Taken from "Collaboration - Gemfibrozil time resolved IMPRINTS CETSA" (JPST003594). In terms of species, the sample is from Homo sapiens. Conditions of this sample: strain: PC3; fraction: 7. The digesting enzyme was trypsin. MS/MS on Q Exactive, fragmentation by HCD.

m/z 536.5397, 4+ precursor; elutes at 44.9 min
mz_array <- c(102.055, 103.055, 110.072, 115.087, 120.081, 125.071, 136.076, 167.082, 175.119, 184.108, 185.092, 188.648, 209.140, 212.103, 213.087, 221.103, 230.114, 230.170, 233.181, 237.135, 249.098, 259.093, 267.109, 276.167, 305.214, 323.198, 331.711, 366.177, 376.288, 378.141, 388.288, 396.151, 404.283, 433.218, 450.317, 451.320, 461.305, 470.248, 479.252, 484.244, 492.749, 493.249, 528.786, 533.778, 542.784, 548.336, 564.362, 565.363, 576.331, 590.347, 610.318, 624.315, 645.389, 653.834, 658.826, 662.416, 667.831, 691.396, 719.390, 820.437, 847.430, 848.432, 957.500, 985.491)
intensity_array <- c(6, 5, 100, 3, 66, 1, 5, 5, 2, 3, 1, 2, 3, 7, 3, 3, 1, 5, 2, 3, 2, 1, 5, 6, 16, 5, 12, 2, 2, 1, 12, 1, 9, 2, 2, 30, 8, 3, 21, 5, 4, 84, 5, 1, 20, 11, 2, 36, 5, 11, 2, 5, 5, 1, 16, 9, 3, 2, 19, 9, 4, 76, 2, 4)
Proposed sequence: (+304.21)-VGEEEHVYSFPNK(+304.21)
Match confidence: confident
Close rivals: none in contention
Molecular formula: C85[13C]14H149N19[15N]4O29
Calculated monoisotopic mass: 2142.1243 Da
Mass error: +2.5 ppm
Explained intensity: 86%
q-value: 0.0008
Protein: Paxillin (PXN, P49023)
Taxon: Homo sapiens
Assigned peaks: 102.06 is imm(E), 110.07 is imm(H), 120.08 is imm(F), 136.08 is imm(Y), 184.11 is internal-PN-CO, 209.14 is internal-HV-CO, 212.10 is internal-PN, 237.14 is internal-HV, 249.10 is internal-EH-H2O, 259.09 is internal-EE, 267.11 is internal-EH, 305.21 is intact tag, 323.20 is y3-NH3(2+), 331.71 is y3(2+), 366.18 is internal-EHV, 376.29 is a1, 378.14 is internal-EEH-H2O, 396.15 is internal-EEH, 404.28 is b1, 451.32 is y1, 461.31 is b2, 484.24 is b6-H2O(2+), 493.25 is b6(2+), 533.78 is b7-H2O(2+), 542.78 is b7(2+), 548.34 is y2-NH3, 565.36 is y2, 590.35 is b3, 624.32 is b8(2+), 645.39 is y3-NH3, 658.83 is b9-H2O(2+), 662.42 is y3, 667.83 is b9(2+), 691.40 is a4, 719.39 is b4, 820.44 is a5, 848.43 is b5, 957.50 is a6, 985.49 is b6